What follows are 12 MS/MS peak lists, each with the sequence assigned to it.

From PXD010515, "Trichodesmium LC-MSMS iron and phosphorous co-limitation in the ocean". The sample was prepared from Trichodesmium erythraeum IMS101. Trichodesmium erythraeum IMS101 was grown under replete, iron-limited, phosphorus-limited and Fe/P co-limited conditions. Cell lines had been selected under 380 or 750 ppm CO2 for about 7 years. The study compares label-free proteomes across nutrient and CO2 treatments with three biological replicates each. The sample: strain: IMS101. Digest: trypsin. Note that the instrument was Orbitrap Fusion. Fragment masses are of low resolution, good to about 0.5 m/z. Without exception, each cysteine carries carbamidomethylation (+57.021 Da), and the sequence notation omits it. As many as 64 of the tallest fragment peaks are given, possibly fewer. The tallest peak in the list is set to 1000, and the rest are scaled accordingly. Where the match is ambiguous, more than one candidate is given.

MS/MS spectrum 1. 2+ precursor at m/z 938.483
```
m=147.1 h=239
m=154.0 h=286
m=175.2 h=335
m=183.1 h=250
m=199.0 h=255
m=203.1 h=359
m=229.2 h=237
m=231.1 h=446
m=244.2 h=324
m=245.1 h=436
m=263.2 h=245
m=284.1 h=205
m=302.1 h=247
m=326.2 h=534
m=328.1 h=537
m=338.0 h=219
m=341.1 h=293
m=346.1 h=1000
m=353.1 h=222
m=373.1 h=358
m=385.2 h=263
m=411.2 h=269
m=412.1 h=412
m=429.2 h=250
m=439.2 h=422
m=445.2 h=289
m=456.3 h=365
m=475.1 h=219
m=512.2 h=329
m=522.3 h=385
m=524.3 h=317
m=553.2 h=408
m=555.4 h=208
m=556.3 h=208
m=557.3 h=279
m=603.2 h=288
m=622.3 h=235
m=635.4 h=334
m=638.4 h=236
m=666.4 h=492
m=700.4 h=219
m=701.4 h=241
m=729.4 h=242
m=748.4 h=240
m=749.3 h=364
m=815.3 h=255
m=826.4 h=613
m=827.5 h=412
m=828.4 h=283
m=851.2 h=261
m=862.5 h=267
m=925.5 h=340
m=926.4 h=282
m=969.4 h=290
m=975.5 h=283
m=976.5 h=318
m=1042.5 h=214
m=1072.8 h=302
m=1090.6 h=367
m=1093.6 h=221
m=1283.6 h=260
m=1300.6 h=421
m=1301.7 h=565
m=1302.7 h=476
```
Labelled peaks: 147.1: y1, 522.3: y4, 635.4: y5, 748.4: y6, 862.5: y7, 975.5: y8, 1090.6: y9, 1300.6: y11, 701.4: y12++, 231.1: b2, 346.1: b3, 475.1: b4, 1283.6: y11-NH3, 328.1: b3-H2O, 203.1: a2
Ranked matches:
  TEDETPLDINIIDFIK (99%)

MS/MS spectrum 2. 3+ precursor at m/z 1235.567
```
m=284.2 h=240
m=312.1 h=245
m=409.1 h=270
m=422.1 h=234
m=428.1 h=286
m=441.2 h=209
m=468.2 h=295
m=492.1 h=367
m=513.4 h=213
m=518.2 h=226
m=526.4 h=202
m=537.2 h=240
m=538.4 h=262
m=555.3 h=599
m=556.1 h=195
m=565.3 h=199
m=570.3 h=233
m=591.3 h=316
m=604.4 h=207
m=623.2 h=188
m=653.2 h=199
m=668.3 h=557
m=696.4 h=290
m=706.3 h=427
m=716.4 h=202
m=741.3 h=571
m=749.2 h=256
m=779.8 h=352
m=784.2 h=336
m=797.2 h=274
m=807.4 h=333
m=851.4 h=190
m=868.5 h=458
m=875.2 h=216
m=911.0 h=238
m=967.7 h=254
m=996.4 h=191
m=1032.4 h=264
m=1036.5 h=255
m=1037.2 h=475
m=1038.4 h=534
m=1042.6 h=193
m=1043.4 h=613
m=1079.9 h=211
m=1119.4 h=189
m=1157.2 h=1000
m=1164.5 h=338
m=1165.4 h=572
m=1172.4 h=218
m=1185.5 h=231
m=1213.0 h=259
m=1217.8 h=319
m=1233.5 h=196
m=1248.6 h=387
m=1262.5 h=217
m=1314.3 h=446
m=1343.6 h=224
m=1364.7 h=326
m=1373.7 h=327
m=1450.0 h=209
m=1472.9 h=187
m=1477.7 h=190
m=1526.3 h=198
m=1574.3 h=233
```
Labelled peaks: 492.1: y4, 591.3: y5, 706.3: y6, 807.4: y7, 468.2: y8++, 1036.5: y9, 1164.5: y10, 1364.7: y12, 1477.7: y13, 1217.8: y22++, 555.3: b5, 741.3: b7, 1042.6: b10, 1450.0: b27++, 409.1: b4-H2O, 537.2: b5-H2O, 556.1: b5 13C
Ranked matches:
  SPEIQADVDSQTSSEVPVDENLEAQTQTDVESEK (90%)

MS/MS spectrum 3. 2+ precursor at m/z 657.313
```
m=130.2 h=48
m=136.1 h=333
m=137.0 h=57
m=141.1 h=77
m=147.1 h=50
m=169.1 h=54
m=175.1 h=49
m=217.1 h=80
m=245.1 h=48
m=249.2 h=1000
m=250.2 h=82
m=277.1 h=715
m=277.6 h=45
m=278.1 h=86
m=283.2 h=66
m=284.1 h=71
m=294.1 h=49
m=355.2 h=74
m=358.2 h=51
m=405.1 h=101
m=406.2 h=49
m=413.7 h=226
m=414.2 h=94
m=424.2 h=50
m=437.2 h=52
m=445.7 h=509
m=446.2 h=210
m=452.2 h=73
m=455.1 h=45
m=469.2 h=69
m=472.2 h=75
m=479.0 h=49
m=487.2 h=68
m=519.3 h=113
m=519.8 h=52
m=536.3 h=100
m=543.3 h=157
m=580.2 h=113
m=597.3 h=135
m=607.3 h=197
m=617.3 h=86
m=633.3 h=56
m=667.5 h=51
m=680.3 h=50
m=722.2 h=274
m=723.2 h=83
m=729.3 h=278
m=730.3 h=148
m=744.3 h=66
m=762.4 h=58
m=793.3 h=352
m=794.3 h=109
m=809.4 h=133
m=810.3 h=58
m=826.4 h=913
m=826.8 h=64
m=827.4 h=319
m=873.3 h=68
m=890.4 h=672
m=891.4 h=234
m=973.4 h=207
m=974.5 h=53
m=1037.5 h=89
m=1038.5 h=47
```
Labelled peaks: 147.1: y1, 294.1: y2, 536.3: y4, 607.3: y5, 722.2: y6, 793.3: y7, 890.4: y8, 445.7: y8++, 1037.5: y9, 277.1: b2, 424.2: b3, 405.1: y3-NH3, 873.3: y8-NH3, 249.2: a2, 519.3: y9++ or y4-NH3, 136.1: imm Y, 723.2: y6 13C, 794.3: y7 13C, 891.4: y8 13C, 1038.5: y9 13C
Ranked matches:
  LYFPADANQM[+15.9949]K (99%)

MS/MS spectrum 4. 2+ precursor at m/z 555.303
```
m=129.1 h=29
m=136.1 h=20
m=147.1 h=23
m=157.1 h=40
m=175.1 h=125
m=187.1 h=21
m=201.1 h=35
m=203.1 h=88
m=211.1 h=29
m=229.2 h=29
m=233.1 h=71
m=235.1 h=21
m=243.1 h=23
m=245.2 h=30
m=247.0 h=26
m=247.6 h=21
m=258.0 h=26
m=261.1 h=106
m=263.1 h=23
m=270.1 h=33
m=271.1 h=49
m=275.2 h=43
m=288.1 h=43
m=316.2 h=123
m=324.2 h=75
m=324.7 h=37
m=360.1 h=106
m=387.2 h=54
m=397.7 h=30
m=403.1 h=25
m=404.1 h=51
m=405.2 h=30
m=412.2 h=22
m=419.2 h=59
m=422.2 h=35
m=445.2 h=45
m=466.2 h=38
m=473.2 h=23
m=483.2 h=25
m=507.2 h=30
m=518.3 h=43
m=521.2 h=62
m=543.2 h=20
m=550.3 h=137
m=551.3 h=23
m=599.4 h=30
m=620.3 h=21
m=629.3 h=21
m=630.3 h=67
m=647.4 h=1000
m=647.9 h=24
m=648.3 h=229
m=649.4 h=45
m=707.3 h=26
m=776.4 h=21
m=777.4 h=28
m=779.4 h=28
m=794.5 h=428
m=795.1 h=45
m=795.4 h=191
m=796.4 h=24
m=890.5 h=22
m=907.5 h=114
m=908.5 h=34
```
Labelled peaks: 175.1: y1, 387.2: y3, 550.3: y4, 647.4: y5, 794.5: y6, 907.5: y7, 203.1: b2, 316.2: b3, 157.1: y1-H2O, 271.1: y2-NH3, 776.4: y6-H2O, 777.4: y6-NH3, 890.5: y7-NH3, 445.2: b4-H2O, 136.1: imm Y, 551.3: y4 13C, 908.5: y7 13C
Ranked matches:
  SDIFPYVIR (99%)

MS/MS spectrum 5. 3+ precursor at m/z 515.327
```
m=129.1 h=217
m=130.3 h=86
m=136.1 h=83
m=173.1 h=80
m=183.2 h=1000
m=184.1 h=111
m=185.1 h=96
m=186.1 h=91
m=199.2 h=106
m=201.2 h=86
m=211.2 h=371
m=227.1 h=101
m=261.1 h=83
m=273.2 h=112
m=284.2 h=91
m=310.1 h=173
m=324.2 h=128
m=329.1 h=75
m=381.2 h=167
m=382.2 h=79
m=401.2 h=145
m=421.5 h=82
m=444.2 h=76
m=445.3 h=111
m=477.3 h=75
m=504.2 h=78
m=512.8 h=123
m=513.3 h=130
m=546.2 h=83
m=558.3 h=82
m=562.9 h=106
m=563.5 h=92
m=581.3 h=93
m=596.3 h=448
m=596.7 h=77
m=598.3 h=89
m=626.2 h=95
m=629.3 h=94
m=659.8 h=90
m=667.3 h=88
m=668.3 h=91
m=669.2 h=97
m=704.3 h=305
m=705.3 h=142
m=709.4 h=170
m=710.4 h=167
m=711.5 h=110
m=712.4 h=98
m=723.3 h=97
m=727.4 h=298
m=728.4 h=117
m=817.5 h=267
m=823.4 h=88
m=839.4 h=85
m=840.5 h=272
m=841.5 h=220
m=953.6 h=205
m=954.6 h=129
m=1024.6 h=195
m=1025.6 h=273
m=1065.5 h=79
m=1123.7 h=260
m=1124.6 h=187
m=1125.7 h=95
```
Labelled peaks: 727.4: y7, 840.5: y8, 953.6: y9, 477.3: y9++, 1024.6: y10, 513.3: y10++, 1123.7: y11, 667.3: y13++, 211.2: b2, 704.3: b7, 817.5: b8, 129.1: y1-H2O, 183.2: a2, 705.3: b7 13C, 728.4: y7 13C, 954.6: y9 13C, 1124.6: y11 13C
Ranked matches:
  PLPIVAIIGRPNVGK (90%)

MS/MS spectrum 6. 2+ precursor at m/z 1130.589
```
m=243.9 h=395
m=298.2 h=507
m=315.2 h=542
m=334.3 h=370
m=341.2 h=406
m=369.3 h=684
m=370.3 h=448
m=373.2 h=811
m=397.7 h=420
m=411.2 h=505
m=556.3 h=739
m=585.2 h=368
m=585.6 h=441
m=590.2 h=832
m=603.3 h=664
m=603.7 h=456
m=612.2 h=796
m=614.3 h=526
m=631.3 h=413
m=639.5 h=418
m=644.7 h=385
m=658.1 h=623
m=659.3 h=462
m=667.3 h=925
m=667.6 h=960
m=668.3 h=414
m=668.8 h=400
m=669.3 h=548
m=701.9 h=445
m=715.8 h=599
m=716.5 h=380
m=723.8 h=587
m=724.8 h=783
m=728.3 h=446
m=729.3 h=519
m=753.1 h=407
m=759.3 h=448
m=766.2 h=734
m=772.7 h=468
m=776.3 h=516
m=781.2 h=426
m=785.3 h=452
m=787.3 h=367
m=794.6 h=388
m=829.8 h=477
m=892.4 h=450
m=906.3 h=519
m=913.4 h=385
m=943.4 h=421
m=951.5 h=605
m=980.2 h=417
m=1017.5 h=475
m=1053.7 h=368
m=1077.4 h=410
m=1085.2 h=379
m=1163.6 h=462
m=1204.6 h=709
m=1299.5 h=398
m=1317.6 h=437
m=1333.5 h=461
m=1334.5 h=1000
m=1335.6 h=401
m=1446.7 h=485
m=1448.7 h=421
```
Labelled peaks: 1299.5: y12, 315.2: b4, 556.3: b6, 1204.6: b11, 1333.5: b12, 1446.7: b13, 943.4: b9-H2O, 667.3: b7-H2O or b12++
Ranked matches:
  AGEGLKEFENEEIIAAIINSI (90%)

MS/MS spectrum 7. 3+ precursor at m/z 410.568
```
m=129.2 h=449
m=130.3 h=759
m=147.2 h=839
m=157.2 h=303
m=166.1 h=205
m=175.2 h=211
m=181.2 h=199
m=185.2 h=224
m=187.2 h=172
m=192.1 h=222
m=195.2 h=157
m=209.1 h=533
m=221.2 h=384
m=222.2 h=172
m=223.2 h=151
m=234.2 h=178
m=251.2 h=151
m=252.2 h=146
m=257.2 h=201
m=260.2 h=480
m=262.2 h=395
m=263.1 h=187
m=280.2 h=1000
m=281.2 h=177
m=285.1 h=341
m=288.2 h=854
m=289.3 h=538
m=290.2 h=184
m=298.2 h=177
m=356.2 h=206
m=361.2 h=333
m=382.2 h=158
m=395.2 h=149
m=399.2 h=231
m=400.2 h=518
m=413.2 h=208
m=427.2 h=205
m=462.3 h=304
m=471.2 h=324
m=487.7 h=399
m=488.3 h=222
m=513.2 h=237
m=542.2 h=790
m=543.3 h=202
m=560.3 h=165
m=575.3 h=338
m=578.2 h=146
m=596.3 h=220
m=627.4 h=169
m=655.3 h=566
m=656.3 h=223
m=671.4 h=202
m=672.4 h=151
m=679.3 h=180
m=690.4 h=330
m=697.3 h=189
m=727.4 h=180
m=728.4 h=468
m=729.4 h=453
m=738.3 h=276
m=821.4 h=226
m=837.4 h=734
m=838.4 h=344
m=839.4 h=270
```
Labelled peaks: 147.2: y1, 260.2: y2, 361.2: y3, 181.2: y3++, 462.3: y4, 575.3: y5, 288.2: y5++, 690.4: y6, 837.4: y7, 487.7: y8++, 185.2: b2, 655.3: b6, 542.2: b10++, 157.2: a2, 656.3: b6 13C, 838.4: y7 13C
Ranked matches:
  LAAHFDLTTLK (99%)

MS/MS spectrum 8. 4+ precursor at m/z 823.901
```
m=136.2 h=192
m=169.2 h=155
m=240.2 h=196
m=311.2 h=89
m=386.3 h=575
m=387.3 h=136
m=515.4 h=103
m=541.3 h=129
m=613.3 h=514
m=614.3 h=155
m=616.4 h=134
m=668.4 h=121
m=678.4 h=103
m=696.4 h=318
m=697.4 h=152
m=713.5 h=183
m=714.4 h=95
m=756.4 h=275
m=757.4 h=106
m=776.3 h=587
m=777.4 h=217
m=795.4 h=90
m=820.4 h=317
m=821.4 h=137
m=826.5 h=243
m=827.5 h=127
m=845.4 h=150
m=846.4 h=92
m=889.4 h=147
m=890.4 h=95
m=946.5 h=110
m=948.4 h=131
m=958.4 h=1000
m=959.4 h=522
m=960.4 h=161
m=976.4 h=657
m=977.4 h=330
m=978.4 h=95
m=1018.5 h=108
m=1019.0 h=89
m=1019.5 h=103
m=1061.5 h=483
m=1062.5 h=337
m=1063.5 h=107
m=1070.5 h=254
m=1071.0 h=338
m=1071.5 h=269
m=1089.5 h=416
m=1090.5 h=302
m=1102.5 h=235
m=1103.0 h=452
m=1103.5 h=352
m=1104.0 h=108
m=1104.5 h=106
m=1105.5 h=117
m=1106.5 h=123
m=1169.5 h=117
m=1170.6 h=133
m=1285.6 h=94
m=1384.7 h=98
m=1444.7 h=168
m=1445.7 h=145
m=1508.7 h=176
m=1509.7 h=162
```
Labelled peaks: 386.3: y4, 515.4: y5, 616.4: y6, 820.4: y8, 1169.5: y11, 1508.7: y14, 1018.5: y19++, 1103.0: y21++, 613.3: b5, 776.3: b6, 889.4: b7, 976.4: b8, 1089.5: b9, 1106.5: b20++, 958.4: b8-H2O, 1071.5: b9-H2O, 948.4: a8, 136.2: imm Y, 387.3: y4 13C, 614.3: b5 13C, 777.4: b6 13C, 821.4: y8 13C, 890.4: b7 13C, 959.4: b8-H2O 13C, 977.4: b8 13C, 1090.5: b9 13C, 1509.7: y14 13C
Ranked matches:
  DREPDYLSIPAAAFTHPEISYVGM[+15.9949]TEPAAK (90%)

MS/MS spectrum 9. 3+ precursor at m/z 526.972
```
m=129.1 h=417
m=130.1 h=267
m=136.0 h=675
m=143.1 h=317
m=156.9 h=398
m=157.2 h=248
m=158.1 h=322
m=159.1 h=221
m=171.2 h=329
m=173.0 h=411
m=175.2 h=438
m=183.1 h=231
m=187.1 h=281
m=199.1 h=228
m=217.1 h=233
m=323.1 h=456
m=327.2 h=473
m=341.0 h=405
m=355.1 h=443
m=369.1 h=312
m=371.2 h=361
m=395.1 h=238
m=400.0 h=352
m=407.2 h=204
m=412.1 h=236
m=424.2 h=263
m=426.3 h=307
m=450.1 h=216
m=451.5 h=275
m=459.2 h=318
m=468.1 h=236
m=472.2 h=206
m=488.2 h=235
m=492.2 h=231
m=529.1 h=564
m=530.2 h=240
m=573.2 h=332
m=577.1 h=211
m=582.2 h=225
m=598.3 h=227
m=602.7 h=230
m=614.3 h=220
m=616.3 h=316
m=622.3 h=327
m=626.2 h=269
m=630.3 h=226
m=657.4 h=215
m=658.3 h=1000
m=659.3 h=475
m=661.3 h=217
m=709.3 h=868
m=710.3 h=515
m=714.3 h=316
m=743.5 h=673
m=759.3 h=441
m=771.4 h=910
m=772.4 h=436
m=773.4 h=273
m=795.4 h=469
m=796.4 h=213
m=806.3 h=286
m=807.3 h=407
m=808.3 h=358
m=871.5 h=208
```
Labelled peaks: 459.2: y4, 622.3: y5, 709.3: y6, 614.3: y11++, 658.3: b6, 771.4: b7, 630.3: a6, 129.1: y1-H2O or b2++, 136.0: imm Y, 659.3: b6 13C, 710.3: y6 13C, 772.4: b7 13C
Ranked matches:
  VRPTFGLVSYAQLK (99%)

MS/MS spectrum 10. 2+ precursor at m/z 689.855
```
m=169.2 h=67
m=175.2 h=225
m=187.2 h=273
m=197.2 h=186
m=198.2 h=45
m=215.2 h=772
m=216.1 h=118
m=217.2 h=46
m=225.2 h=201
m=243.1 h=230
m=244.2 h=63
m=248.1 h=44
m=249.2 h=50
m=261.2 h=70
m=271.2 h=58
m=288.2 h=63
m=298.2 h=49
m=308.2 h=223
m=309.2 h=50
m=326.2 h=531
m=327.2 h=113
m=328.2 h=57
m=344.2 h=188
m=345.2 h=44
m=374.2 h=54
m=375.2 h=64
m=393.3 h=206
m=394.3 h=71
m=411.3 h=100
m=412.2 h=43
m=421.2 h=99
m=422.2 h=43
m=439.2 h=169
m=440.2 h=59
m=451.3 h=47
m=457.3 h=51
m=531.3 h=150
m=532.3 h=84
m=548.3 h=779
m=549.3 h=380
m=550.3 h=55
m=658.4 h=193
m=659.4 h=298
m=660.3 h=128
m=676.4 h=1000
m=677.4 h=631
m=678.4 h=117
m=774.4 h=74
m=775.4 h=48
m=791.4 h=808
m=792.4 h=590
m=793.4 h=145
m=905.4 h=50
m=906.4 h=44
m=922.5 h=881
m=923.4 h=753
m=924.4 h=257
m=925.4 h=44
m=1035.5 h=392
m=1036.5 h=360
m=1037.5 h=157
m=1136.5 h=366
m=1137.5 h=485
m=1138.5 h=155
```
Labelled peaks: 175.2: y1, 288.2: y2, 451.3: y3, 548.3: y4, 676.4: y5, 791.4: y6, 922.5: y7, 1035.5: y8, 1136.5: y9, 243.1: b2, 344.2: b3, 457.3: b4, 271.2: y2-NH3, 531.3: y4-NH3, 658.4: y5-H2O, 659.4: y5-NH3, 774.4: y6-NH3, 905.4: y7-NH3, 225.2: b2-H2O, 326.2: b3-H2O, 439.2: b4-H2O, 215.2: a2, 549.3: y4 13C, 660.3: y5-NH3 13C, 775.4: y6-NH3 13C
Ranked matches:
  ELTLMDQPYIR (99%)

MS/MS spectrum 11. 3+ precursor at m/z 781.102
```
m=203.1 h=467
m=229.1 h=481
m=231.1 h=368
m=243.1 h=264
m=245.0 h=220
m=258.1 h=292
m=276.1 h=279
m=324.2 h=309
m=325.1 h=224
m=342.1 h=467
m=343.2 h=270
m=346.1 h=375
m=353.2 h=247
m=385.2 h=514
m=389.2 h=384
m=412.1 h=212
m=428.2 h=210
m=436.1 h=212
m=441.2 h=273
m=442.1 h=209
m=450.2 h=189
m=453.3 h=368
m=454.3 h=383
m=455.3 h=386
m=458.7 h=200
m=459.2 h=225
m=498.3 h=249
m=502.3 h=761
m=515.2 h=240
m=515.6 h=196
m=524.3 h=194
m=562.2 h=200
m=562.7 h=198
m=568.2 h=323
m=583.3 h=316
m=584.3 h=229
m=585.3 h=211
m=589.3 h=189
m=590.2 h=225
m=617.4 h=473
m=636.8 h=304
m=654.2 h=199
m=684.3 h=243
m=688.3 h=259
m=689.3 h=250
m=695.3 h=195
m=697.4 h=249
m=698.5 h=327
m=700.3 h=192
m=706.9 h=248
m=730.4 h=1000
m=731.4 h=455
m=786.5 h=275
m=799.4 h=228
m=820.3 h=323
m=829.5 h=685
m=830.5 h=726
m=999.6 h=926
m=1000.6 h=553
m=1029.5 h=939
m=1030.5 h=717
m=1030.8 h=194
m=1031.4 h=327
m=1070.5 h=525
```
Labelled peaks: 276.1: y2, 389.2: y3, 502.3: y4, 617.4: y5, 730.4: y6, 829.5: y7, 999.6: y9, 1070.5: y10, 231.1: b2, 346.1: b3, 459.2: b8++, 1029.5: b9, 515.2: b9++, 636.8: b11++, 700.3: b13++, 258.1: y2-H2O, 654.2: b6-H2O, 203.1: a2, 731.4: y6 13C, 1000.6: y9 13C, 1030.5: b9 13C
Ranked matches:
  TEDTKPFPLIEAGLVLDIIEK (99%)

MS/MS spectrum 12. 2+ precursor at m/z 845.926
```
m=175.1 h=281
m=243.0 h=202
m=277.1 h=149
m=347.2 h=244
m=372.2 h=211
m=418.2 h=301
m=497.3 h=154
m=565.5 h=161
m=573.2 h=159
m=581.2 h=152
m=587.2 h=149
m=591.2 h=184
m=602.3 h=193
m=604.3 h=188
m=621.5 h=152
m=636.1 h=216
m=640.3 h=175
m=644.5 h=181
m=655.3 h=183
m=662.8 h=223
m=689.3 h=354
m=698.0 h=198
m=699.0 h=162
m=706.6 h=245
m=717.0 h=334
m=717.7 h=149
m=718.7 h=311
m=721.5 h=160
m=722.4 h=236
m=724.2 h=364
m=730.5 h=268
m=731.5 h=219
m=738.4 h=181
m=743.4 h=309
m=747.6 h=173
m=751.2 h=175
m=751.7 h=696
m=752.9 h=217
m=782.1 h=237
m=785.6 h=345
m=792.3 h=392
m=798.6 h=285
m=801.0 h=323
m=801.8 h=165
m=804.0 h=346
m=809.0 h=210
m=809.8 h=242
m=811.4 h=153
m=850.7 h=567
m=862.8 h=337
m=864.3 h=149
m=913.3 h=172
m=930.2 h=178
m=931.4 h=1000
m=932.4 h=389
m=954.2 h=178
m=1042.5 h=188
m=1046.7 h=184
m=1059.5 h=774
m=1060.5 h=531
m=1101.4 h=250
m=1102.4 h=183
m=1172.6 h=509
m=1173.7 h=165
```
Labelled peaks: 175.1: y1, 347.2: y3, 418.2: y4, 602.3: y6, 730.5: y7, 931.4: y9, 1059.5: y10, 1172.6: y11, 243.0: b2, 372.2: b3, 1042.5: y10-NH3, 743.4: b6-NH3, 604.3: a5, 932.4: y9 13C, 1060.5: y10 13C, 1173.7: y11 13C
Ranked matches:
  LEEM[+15.9949]LQSNQLAATAR (99%)